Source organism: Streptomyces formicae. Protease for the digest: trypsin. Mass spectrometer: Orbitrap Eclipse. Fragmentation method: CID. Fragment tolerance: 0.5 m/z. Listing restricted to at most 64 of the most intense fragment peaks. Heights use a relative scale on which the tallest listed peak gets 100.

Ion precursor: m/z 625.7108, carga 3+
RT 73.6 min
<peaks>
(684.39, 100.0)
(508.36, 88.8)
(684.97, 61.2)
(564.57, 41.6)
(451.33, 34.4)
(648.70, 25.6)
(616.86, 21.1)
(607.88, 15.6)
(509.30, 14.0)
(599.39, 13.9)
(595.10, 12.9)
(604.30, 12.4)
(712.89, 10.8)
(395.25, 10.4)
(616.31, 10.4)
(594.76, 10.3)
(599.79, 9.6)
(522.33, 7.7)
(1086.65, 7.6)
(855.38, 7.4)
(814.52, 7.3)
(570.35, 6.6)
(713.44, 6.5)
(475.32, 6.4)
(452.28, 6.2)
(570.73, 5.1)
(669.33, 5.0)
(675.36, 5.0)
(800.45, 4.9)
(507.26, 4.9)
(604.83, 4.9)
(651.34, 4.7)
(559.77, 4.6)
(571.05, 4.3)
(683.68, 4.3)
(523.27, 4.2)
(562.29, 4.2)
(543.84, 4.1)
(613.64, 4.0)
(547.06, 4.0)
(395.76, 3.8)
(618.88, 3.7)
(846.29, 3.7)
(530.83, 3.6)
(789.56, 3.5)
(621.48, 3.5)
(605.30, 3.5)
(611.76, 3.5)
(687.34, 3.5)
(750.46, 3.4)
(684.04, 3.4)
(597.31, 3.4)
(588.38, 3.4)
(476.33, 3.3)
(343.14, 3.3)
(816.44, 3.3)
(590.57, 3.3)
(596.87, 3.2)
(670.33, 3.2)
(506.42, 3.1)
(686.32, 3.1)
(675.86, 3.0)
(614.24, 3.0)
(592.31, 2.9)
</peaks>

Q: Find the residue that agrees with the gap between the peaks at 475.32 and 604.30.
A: The separation is 128.98, consistent with glutamate (E) at residue mass 129.04.

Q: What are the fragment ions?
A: 395.25 [y5++] | 451.33 [y1+] | 475.32 [b2+] | 508.36 [y2+] | 509.30 [y2+ 13C] | 543.84 [b9++] | 592.31 [b10++] | 604.30 [b3+] | 621.48 [y3+] | 684.39 [b12++] | 712.89 [b13++] | 789.56 [y5+] | 814.52 [b5+] | 1086.65 [b9+]

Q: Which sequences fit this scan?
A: (+304.21)-LGEPLGTGGPAIGK(+304.21)
Confidence: 0.99
Lower-ranked matches: nothing close

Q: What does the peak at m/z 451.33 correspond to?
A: For m/z 451.33, the assignment is y1+: the last residue (K), charge 1+.

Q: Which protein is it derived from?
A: Holliday junction branch migration complex subunit RuvA (ruvA, A0A291Q3L8), residues 131 to 144.

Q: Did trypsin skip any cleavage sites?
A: The peptide contains none.

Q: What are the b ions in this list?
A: b2, b3, b5, b9, b10, b12 and b13.